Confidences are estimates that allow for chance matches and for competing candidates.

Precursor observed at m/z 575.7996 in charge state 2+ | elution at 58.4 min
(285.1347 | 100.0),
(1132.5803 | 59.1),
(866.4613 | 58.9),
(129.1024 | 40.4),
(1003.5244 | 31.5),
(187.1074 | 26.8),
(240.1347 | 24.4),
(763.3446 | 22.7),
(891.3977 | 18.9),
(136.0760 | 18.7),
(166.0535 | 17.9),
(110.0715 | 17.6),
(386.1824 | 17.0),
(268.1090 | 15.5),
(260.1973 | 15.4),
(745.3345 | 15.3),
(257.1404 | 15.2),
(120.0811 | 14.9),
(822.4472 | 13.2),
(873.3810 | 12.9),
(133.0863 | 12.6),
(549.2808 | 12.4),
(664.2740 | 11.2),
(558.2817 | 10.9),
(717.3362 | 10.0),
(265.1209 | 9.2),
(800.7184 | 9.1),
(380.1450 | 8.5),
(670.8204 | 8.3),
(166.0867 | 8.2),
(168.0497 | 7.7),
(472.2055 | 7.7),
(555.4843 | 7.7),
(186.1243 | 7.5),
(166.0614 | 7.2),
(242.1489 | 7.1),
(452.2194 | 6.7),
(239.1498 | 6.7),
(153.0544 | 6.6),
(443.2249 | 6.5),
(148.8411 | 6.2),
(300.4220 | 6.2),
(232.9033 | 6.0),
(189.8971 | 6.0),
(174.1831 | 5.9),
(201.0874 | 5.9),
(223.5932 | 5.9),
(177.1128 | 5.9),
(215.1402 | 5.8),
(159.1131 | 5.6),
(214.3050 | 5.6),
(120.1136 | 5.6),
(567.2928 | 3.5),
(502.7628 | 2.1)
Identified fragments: b_2 = 285.1347; y_7 = 866.4613; y_8 = 1003.5244; b_6 = 763.3446; b_7 = 891.3977; Y immonium = 136.0760; H immonium = 110.0715; b_3 = 386.1824; y_2 = 260.1973; b_6-H2O = 745.3345; a_2 = 257.1404; F immonium = 120.0811; b_7-H2O = 873.3810; b_5 = 664.2740; int TY = 265.1209; int TYD = 380.1450
Putative peptide: FHTYDVQKL
Confidence in the match: confident
Formula: C54H79N13O15; Calculated mass: 1149.5819 Da; Backbone bonds with an ion: 6 of 8; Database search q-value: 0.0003; Source protein: WD repeat-containing protein 36 (WDR36, Q8NI36); Location: 50-58; Neutral mass: 1149.585 Da; Order taken from the database: Y4-D5, K8-L9

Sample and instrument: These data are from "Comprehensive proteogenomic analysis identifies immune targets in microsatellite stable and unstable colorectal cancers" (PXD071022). The sample is from Homo sapiens. Experimental condition: material: primary tumor tissue (colon); clinical group: colorectal adenocarcinoma; extract: HLA class I peptides (W6/32 immunoprecipitation). These are peptides measured without any protease digest. Instrument = Orbitrap Ascend.